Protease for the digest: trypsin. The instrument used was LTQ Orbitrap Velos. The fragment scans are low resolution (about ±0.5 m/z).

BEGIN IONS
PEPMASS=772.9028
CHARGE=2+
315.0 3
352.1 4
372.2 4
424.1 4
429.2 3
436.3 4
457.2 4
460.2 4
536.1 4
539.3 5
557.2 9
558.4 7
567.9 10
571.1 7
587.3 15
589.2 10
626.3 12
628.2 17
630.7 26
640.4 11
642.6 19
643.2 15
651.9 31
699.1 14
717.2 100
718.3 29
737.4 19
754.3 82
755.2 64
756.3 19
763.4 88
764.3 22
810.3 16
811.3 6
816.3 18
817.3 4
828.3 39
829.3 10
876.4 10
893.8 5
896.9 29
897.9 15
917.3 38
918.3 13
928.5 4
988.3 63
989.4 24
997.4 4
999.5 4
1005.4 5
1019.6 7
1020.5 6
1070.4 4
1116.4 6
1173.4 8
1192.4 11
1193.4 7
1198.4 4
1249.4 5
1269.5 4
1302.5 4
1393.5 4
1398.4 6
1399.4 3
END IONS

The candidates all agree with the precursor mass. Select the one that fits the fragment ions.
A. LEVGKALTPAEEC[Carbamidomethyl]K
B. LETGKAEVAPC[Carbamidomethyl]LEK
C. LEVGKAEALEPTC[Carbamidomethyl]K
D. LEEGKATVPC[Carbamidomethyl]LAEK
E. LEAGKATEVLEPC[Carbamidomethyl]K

Chosen: D (LEEGKATVPC[Carbamidomethyl]LAEK). Matched b and y fragment ions: 4 for A, 7 for B, 3 for C, 19 for D and 4 for E.

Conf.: very strong
Ion assignments:
460.2,y(4)
717.2,y(6)
816.3,y(7)
917.3,y(8)
988.3,y(9)
1116.4,y(10)
1173.4,y(11)
587.3,y(11)^2
1302.5,y(12)
651.9,y(12)^2
372.2,b(3)
429.2,b(4)
557.2,b(5)
628.2,b(6)
828.3,b(8)
1198.4,b(11)
1269.5,b(12)
539.3,b(5)-H2O
810.3,b(8)-H2O
763.4,p-H2O^2
718.3,y(6) 13C
817.3,y(7) 13C
829.3,b(8) 13C
918.3,y(8) 13C
989.4,y(9) 13C